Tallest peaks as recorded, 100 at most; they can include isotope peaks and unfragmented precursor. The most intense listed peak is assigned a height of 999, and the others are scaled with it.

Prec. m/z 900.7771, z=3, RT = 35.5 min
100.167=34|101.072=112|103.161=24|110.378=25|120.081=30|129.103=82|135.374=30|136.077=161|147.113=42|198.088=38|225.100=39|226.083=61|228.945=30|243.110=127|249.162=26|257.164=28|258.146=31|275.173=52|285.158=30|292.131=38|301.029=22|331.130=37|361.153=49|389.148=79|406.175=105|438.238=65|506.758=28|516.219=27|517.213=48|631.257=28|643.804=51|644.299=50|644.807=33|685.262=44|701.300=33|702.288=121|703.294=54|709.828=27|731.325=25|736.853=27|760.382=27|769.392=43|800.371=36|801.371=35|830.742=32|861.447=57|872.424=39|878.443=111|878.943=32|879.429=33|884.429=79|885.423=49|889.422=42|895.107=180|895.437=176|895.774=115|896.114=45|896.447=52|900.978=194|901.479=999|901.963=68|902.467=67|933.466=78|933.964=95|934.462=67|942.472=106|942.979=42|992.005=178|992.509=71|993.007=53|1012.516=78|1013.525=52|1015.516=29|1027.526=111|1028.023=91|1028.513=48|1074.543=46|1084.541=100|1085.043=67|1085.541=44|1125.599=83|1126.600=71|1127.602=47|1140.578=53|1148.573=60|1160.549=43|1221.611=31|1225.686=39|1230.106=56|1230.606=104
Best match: QNYQNAVQSEENAVIKDMSIYQK
Assignment confidence: strong
Elemental formula: C115H182N32O41S; Precursor mass error: +8.7 ppm; Matched intensity: 41%; Protein match: Methyl-accepting chemotaxis (MCP) signaling domain protein (DEACI_0269, A0A8S0VVJ5); Protein's organism: Acididesulfobacillus acetoxydans; Observed mass: 2699.309 Da; Order not shown by the fragments: Q1-N2, Q4-V14, M18-I20
Explained peaks: y1 at 147.113; y2 at 275.173; y3 at 438.238; y6 at 769.392; y7 at 884.429; y8 at 1012.516; y8(2+) at 506.758; y9 at 1125.599; b2 at 243.110; b3 at 406.175; y1-H2O at 129.103; y2-H2O at 257.164; y2-NH3 at 258.146; y16-NH3(2+) at 933.466; b2-H2O at 225.100; b2-NH3 at 226.083; b3-NH3 at 389.148; b4-H2O at 516.219; b4-NH3 at 517.213; b5-NH3 at 631.257; b6-H2O at 701.300; b6-NH3 at 702.288; b7-H2O at 800.371; a1 at 101.072; precursor-NH3(3+) at 895.107; int. NAV at 285.158; int. YQ at 292.131; Imm-Y at 136.077; b6-NH3+i at 703.294; b7-H2O+i at 801.371; precursor-NH3(3+)+i at 895.437; precursor-NH3(3+)+2i at 895.774; precursor-NH3(3+)+3i at 896.114; y16-NH3(2+)+i at 933.964; y16-NH3(2+)+2i at 934.462; y8+i at 1013.525; y9+i at 1126.600; y9+2i at 1127.602

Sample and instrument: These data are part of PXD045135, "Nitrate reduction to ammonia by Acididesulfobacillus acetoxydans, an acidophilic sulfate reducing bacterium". Source species: Acididesulfobacillus acetoxydans. Protease used: trypsin. Mass spectrometer: Orbitrap Exploris 480. Fragmentation method: HCD.